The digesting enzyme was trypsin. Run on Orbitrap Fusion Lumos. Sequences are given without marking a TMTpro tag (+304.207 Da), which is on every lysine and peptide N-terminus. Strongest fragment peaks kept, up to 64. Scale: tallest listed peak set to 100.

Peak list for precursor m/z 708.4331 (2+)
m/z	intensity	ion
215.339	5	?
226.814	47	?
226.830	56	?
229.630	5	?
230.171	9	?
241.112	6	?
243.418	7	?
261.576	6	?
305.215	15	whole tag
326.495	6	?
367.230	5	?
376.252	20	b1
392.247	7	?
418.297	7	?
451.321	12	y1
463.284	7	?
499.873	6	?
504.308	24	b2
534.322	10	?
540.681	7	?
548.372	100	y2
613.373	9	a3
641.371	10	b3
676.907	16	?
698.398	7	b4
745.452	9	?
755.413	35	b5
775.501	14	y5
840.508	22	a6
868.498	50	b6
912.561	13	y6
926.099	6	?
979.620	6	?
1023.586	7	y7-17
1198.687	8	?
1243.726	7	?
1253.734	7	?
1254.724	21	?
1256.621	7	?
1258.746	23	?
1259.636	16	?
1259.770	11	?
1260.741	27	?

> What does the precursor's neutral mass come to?
The m/z less the proton mass (1.00728), all multiplied by 2, is 1414.852 Da.

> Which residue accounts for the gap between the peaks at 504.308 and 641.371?
The step is 137.063; histidine (H) has residue mass 137.059 and matches it.

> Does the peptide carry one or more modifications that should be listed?
No, none to report.

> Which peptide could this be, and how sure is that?
1. AQHGGIPK, 99%

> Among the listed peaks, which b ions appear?
b1, b2, b3, b4, b5 and b6.